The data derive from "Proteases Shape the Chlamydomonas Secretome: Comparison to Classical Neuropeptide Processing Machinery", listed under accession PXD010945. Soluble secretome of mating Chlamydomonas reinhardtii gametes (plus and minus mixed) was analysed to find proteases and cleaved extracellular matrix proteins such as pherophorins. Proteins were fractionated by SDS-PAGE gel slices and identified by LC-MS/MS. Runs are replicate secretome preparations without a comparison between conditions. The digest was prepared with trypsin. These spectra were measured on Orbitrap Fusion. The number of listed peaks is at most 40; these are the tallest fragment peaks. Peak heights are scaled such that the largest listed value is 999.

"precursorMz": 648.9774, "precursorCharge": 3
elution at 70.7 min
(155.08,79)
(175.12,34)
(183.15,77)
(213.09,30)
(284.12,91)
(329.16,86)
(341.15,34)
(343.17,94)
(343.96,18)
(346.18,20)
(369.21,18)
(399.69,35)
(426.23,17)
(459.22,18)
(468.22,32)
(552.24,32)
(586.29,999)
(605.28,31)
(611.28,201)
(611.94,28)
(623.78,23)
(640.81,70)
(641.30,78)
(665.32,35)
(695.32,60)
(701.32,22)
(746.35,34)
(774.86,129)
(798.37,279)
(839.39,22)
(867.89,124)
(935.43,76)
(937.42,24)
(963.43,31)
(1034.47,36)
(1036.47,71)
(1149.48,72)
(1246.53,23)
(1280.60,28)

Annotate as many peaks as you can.
y1+ (175.12), y5+ (586.29), y6+ (701.32), y7+ (798.37), y7++ (399.69), y8+ (935.43), y8++ (468.22), y9+ (1036.47), y11+ (1280.60), y11++ (640.81), y13++ (746.35), y14++ (774.86), y15++ (839.39), y16++ (867.89), y17+++ (611.28), b7+ (665.32), y8-H2O++ (459.22), a2+ (183.15), int(PG) (155.08), int(PD) (213.09), int(PGE) (284.12), int(PGEG) (341.15), int(PFT) (346.18), int(PGEGPN) (552.24), int(PFTHPD) (695.32), y11++ isotope (641.30)

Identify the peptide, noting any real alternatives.
LPGEGPNPFTHPDPGQER
Certainty: confident